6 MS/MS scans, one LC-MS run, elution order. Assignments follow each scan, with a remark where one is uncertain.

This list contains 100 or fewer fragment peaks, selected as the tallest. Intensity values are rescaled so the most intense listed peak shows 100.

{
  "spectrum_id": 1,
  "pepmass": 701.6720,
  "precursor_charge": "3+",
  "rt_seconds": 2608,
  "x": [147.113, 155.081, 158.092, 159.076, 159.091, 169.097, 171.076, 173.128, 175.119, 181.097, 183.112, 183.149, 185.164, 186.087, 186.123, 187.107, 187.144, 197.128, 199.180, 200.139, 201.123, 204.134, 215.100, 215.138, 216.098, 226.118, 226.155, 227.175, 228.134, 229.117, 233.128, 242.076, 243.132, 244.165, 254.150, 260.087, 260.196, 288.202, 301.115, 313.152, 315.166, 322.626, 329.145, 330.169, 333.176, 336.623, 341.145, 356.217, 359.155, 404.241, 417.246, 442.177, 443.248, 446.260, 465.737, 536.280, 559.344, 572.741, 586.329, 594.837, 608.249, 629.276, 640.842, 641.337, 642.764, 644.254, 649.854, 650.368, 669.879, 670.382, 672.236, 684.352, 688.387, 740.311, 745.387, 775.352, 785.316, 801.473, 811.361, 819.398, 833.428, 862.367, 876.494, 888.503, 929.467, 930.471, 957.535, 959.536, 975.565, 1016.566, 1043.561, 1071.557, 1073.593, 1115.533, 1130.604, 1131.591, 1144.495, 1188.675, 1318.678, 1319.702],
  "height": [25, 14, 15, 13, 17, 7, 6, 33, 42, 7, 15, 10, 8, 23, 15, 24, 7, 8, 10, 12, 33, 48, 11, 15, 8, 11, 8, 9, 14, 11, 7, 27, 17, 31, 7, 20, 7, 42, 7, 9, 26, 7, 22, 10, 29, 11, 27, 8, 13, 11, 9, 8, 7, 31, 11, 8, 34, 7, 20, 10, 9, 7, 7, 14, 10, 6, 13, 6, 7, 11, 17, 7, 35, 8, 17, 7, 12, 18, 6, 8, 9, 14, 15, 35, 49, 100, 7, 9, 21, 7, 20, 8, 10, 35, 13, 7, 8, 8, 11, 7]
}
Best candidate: [Carbamidomethyl]-AGDM[Oxidation]SHISTGGGASLELLEGK - 0.60; alternatively [Carbamidomethyl]-AGDMSH[Oxidation]ISTGGGASLELLEGK - 0.15
Localization is not certain.
Labelled peaks, assuming the first: 147.113 [y1] | 204.134 [y2] | 333.176 [y3] | 446.260 [y4] | 559.344 [y5] | 688.387 [y6] | 801.473 [y7] | 888.503 [y8] | 959.536 [y9] | 1016.566 [y10] | 1073.593 [y11] | 1130.604 [y12] | 1318.678 [y14] | 186.087 [b2] | 301.115 [b3] | 672.236 [b6] | 336.623 [b6++] | 785.316 [b7] | 572.741 [b12++] | 608.249 [b13++] | 186.123 [y2-H2O] | 187.107 [y2-NH3] | 315.166 [y3-H2O] | 670.382 [y6-H2O] | 642.764 [b14-H2O++] | 158.092 [a2] | 216.098 [internal TGG] | 356.217 [internal LEL] | 443.248 [internal SLEL]

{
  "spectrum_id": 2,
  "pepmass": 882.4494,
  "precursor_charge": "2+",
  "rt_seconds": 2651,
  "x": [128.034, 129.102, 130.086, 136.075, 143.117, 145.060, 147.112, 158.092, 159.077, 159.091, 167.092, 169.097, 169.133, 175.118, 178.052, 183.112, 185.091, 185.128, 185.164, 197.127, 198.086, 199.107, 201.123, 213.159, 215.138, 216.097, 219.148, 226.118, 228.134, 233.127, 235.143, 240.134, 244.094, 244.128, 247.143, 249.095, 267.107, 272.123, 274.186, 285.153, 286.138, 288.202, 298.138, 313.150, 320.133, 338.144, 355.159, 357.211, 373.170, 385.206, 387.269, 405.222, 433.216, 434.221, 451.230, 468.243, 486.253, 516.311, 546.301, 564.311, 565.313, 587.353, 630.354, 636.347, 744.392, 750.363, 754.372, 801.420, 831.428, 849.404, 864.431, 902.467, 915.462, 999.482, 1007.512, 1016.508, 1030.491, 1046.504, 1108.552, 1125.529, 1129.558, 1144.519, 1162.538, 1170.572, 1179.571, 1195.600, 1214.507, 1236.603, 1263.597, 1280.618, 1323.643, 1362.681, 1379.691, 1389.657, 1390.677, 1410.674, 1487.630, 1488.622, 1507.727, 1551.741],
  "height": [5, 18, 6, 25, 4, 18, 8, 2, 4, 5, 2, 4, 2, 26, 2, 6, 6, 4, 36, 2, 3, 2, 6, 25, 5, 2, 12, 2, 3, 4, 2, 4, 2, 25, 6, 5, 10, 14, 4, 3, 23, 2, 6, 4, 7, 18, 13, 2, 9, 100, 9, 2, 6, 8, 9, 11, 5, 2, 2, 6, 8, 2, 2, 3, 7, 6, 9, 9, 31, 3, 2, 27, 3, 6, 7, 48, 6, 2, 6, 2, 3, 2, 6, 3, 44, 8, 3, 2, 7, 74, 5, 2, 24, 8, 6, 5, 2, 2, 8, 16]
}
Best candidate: VLD[Carbamidomethyl]VTYNASNNELVR - 0.90
Labelled peaks: 175.118 [y1] | 274.186 [y2] | 387.269 [y3] | 516.311 [y4] | 630.354 [y5] | 744.392 [y6] | 831.428 [y7] | 902.467 [y8] | 1016.508 [y9] | 1179.571 [y10] | 1280.618 [y11] | 1379.691 [y12] | 1551.741 [y13] | 213.159 [b2] | 385.206 [b3] | 158.092 [y1-NH3] | 999.482 [y9-NH3] | 1162.538 [y10-NH3] | 1263.597 [y11-NH3] | 915.462 [b8-H2O] | 185.164 [a2] | 357.211 [a3] | 159.077 [internal AS] | 183.112 [internal VT-H2O] | 201.123 [internal VT] | 216.097 [internal NE-CO] | 244.094 [internal NE] | 244.128 [internal D[Carbamidomethyl]V-CO] | 272.123 [internal D[Carbamidomethyl]V] | 286.138 [internal LD[Carbamidomethyl]] | 355.159 [internal D[Carbamidomethyl]VT-H2O] | 373.170 [internal D[Carbamidomethyl]VT] | 486.253 [internal LD[Carbamidomethyl]VT] | 136.075 [imm(Y)]

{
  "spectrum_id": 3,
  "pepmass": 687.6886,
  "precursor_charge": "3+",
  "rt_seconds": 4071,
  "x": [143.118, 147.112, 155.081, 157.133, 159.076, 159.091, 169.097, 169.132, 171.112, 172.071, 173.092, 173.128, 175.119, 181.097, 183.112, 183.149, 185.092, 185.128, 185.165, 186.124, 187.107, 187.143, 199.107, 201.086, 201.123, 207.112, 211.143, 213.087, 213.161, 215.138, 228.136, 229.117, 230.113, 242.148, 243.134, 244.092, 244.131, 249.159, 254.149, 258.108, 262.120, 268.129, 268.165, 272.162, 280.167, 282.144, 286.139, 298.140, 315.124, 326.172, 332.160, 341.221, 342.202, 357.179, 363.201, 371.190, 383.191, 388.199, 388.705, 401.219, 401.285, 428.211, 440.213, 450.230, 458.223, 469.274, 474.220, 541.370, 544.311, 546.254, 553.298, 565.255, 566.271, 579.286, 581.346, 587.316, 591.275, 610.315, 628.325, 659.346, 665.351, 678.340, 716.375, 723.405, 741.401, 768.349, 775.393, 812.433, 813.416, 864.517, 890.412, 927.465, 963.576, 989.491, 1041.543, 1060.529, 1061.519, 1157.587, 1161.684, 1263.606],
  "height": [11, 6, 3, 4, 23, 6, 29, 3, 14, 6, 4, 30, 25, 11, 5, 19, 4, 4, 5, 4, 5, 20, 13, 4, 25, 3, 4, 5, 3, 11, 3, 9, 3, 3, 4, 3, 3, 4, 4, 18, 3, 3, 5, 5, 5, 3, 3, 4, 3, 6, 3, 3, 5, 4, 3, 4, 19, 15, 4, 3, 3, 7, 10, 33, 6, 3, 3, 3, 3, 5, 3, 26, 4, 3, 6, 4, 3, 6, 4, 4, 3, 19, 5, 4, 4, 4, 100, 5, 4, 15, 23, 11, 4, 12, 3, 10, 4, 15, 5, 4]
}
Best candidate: SIAE[Carbamidomethyl]LGIYPAVDPLDSTSR - 0.90
Labelled peaks: 175.119 [y1] | 363.201 [y3] | 450.230 [y4] | 565.255 [y5] | 678.340 [y6] | 775.393 [y7] | 388.199 [y7++] | 890.412 [y8] | 989.491 [y9] | 1060.529 [y10] | 1157.587 [y11] | 579.286 [y11++] | 201.123 [b2] | 272.162 [b3] | 458.223 [b4] | 628.325 [b6] | 741.401 [b7] | 183.112 [b2-H2O] | 254.149 [b3-H2O] | 440.213 [b4-H2O] | 553.298 [b5-H2O] | 610.315 [b6-H2O] | 723.405 [b7-H2O] | 173.128 [a2] | 143.118 [internal LG-CO] | 157.133 [internal IA-CO] | 169.097 [internal PA] | 171.112 [internal LG] | 183.149 [internal PL-CO] | 185.092 [internal DP-CO] | 185.128 [internal IA] | 211.143 [internal PL] | 213.087 [internal DP] | 229.117 [internal LD] | 230.113 [internal AE[Carbamidomethyl]-CO] | 258.108 [internal AE[Carbamidomethyl]] | 268.165 [internal PAV] | 286.139 [internal AVD] | 326.172 [internal DPL] | 332.160 [internal YPA] | 357.179 [internal E[Carbamidomethyl]LG] | 371.190 [internal IAE[Carbamidomethyl]] | 383.191 [internal PAVD] | 428.211 [internal AE[Carbamidomethyl]LG]

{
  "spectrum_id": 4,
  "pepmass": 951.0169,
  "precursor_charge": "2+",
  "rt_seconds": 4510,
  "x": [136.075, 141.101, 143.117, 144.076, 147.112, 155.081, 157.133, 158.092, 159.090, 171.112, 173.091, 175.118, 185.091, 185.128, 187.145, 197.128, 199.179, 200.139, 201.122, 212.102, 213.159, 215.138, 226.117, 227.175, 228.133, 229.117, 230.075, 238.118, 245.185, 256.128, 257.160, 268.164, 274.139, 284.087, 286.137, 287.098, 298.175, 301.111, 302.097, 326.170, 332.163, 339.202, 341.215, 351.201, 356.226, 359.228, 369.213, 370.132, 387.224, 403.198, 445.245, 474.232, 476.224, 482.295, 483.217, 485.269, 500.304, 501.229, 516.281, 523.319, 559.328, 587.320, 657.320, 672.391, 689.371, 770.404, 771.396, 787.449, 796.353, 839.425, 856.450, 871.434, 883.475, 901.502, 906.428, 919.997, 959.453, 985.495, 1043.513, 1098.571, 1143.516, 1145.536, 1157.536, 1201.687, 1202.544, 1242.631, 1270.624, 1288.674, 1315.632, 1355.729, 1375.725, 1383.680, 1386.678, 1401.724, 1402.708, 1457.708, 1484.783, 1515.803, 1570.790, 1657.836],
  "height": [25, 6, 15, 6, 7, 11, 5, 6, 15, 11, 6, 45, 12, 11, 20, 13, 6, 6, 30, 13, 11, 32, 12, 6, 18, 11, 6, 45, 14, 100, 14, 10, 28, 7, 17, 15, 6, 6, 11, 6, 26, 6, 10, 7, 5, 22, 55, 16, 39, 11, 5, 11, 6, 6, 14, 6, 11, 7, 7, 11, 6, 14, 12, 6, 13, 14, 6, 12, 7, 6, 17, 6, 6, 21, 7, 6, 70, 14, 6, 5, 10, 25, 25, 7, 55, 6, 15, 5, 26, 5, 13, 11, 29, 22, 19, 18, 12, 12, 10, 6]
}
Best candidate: ATTLIND[Carbamidomethyl]TINKLEGDLL - 0.70
Labelled peaks: 245.185 [y2] | 787.449 [y7] | 901.502 [y8] | 1401.724 [y12] | 173.091 [b2] | 274.139 [b3] | 387.224 [b4] | 500.304 [b5] | 1355.729 [b12] | 1484.783 [b13] | 771.396 [b14++] | 227.175 [y2-H2O] | 883.475 [y8-H2O] | 1270.624 [y11-NH3] | 1383.680 [y12-H2O] | 856.450 [y15-NH3++] | 155.081 [b2-H2O] | 256.128 [b3-H2O] | 369.213 [b4-H2O] | 482.295 [b5-H2O] | 359.228 [a4] | 284.087 [internal EGD-H2O] | 286.137 [internal GDL] | 302.097 [internal EGD] | 341.215 [internal LIN] | 356.226 [internal INK] | 485.269 [internal NKLE] | 501.229 [internal IND[Carbamidomethyl]T]

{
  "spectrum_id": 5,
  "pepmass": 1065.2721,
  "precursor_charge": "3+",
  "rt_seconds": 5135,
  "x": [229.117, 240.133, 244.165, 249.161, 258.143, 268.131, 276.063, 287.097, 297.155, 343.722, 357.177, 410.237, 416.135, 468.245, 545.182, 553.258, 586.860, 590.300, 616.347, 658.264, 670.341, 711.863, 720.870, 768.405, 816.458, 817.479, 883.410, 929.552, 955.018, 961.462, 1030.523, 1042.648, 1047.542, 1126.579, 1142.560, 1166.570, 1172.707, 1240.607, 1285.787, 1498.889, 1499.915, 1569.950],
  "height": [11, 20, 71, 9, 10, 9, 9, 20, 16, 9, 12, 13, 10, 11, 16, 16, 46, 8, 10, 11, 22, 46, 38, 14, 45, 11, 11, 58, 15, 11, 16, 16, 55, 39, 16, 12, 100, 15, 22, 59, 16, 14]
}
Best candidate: NDEELNKLLGNVTIAAGGVLPNIH[Carbamidomethyl]AILLPK - 0.35
Labelled peaks: 244.165 [y2] | 1172.707 [y10] | 586.860 [y10++] | 1285.787 [y11] | 1498.889 [y14] | 1569.950 [y15] | 1126.579 [b10] | 1240.607 [b11] | 670.341 [b12++] | 720.870 [b13++] | 955.018 [b19++] | 711.863 [b13-H2O++] | 768.405 [b14-H2O++] | 357.177 [internal ELN] | 590.300 [internal PNIH[Carbamidomethyl]A]

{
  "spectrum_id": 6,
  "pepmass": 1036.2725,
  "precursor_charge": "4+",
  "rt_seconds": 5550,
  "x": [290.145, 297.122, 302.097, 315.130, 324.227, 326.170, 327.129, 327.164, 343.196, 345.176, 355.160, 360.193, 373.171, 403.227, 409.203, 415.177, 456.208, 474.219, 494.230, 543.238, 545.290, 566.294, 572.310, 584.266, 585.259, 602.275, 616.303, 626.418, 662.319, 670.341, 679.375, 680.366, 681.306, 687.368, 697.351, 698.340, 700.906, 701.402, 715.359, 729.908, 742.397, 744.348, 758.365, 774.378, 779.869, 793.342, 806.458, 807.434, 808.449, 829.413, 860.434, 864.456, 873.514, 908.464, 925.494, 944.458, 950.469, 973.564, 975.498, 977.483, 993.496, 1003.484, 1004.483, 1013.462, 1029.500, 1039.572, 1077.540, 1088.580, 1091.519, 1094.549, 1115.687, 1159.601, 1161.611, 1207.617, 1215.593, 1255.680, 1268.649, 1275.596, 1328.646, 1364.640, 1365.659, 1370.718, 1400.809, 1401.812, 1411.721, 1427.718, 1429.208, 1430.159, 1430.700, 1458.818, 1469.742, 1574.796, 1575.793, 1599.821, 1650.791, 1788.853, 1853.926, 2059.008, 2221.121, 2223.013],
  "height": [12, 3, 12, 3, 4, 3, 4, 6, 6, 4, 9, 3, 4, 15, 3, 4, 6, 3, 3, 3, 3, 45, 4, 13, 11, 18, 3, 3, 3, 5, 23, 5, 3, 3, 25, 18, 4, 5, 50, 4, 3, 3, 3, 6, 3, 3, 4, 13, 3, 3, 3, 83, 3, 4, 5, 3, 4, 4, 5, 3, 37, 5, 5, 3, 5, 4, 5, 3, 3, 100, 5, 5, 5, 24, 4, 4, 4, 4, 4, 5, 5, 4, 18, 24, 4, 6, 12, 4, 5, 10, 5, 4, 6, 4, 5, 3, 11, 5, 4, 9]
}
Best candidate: N[Deamidated]GSITQLPILTM[Oxidation]PNDDITHPIPDLTGYITEGQIYLDR - 0.80
Labelled peaks: 290.145 [y2] | 403.227 [y3] | 566.294 [y4] | 679.375 [y5] | 807.434 [y6] | 864.456 [y7] | 993.496 [y8] | 1094.549 [y9] | 1207.617 [y10] | 1427.718 [y12] | 1853.926 [y16] | 373.171 [b4] | 474.219 [b5] | 602.275 [b6] | 715.359 [b7] | 925.494 [b9] | 975.498 [y8-H2O] | 355.160 [b4-H2O] | 456.208 [b5-H2O] | 584.266 [b6-H2O] | 697.351 [b7-H2O] | 698.340 [b7-NH3] | 908.464 [b9-NH3] | 1268.649 [b12-H2O] | 345.176 [a4] | 687.368 [a7] | 315.130 [internal EGQ] | 324.227 [internal LPI] | 326.170 [internal IPD] | 327.129 [internal PND] | 343.196 [internal ITQ] | 572.310 [internal PILTM[Oxidation]]

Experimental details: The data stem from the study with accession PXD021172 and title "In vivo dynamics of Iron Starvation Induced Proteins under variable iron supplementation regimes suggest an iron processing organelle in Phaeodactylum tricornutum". Derived from Phaeodactylum tricornutum. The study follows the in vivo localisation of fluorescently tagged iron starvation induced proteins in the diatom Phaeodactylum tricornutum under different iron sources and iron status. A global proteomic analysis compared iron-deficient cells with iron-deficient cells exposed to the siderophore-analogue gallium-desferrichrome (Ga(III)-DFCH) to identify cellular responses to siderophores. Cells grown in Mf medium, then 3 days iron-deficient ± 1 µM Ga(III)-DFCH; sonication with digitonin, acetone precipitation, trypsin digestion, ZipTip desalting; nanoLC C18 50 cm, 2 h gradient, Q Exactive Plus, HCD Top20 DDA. Experimental condition: material: cells. Digestion protease: trypsin. Data acquired on Q Exactive Plus.